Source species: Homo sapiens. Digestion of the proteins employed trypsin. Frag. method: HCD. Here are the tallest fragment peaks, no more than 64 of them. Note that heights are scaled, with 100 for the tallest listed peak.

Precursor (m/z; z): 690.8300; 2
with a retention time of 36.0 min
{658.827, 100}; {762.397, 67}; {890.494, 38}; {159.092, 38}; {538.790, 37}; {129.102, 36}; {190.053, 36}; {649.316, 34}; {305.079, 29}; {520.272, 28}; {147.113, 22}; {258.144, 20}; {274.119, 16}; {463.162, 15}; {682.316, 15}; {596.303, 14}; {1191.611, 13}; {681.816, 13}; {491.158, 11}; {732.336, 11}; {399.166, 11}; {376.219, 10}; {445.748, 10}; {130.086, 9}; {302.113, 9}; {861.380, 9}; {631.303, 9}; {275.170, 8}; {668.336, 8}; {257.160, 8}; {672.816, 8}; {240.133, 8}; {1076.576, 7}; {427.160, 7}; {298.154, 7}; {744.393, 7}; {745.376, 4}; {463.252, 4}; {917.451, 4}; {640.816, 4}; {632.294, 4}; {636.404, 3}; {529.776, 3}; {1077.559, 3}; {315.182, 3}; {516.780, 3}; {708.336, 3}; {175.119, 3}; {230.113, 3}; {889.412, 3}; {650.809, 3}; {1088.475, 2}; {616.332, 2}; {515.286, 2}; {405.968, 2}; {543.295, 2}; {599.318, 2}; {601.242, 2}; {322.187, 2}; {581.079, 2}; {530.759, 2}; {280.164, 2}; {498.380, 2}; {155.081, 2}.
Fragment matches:
658.827 → precursor-CH4SO++
762.397 → y7+
890.494 → y8+
159.092 → immonium W
538.790 → y9++
129.102 → y1-H2O+
190.053 → b1+
649.316 → y6+
305.079 → b2+
520.272 → y5+
147.113 → y1+
258.144 → y2-NH3+
274.119 → int(DW-CO)
463.162 → a3+
682.316 → precursor-NH3++
596.303 → y10++
1191.611 → y10+
681.816 → precursor-H2O++
491.158 → b3+
732.336 → b5+
376.219 → y3+
445.748 → y8++
130.086 → y1-NH3+
302.113 → int(DW)
861.380 → b6+
631.303 → y6-H2O+
275.170 → y2+
668.336 → b5-CH4SO+
257.160 → y2-H2O+
1076.576 → y9+
427.160 → b3-CH4SO+
744.393 → y7-H2O+
745.376 → y7-NH3+
463.252 → y4+
632.294 → y6-NH3+
315.182 → int(WK)
230.113 → int(TQ)
1088.475 → b9-H2O+
543.295 → int(DWKL)
601.242 → b4-H2O+
Leading candidate: [Acetyl]-M[Oxidation]DWKLEGSTQK (0.99)
PTMs: acetylation on the N-terminus and oxidation on M1
Chemical formula: C59H93N15O21S
Explained intensity: 90%
Cleavages seen: 10 of 10
Protein match: tRNA methyltransferase 10 homolog B (TRMT10B, Q6PF06)
Position in protein: 1-11
Species: Homo sapiens
Measured neutral mass: 1379.645 Da
Residues whose order the peaks leave open: none